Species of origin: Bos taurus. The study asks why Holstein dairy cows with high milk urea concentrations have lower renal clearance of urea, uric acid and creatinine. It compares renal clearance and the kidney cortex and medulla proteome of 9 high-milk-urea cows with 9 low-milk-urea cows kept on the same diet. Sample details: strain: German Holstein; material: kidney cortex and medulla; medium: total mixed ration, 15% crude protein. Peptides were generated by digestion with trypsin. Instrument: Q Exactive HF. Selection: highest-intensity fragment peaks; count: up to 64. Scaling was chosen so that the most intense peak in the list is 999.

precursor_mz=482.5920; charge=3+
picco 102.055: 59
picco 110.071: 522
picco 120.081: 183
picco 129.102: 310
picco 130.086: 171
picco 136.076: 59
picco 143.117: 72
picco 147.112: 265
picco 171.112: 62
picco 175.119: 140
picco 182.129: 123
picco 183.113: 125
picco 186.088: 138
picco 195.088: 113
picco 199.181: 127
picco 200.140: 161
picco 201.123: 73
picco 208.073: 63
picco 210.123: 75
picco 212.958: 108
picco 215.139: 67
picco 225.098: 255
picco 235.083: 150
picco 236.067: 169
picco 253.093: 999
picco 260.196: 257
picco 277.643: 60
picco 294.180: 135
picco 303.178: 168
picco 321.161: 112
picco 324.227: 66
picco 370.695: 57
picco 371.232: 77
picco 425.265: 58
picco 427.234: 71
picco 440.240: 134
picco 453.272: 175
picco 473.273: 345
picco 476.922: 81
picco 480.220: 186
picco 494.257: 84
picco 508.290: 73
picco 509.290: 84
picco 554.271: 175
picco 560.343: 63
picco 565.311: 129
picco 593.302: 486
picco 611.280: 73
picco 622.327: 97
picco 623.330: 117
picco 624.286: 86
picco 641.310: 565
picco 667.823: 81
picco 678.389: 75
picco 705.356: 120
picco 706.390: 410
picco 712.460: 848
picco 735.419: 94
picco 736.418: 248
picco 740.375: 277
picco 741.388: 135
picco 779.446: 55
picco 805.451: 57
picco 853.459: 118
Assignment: HGLDGILVSNHGAR 99%
PTMs: none
Chemical formula: C61H100N22O19
Error: +0.5 ppm
Bonds covered: 9 of 13
Stretches of unproven order: H1-G2, L3-G5, G12-A13
Fragment ions: [(110.071, "imm. H"), (175.119, "y1"), (195.088, "b2"), (277.643, "y5++"), (303.178, "y3"), (321.161, "y6++"), (370.695, "y7++"), (427.234, "y8++"), (440.240, "y4"), (476.922, "precursor-NH3+++"), (480.220, "b5"), (554.271, "y5"), (565.311, "a6"), (593.302, "b6"), (624.286, "y6-NH3"), (641.310, "y6"), (678.389, "a7"), (706.390, "b7"), (740.375, "y7"), (805.451, "b8"), (853.459, "y8")]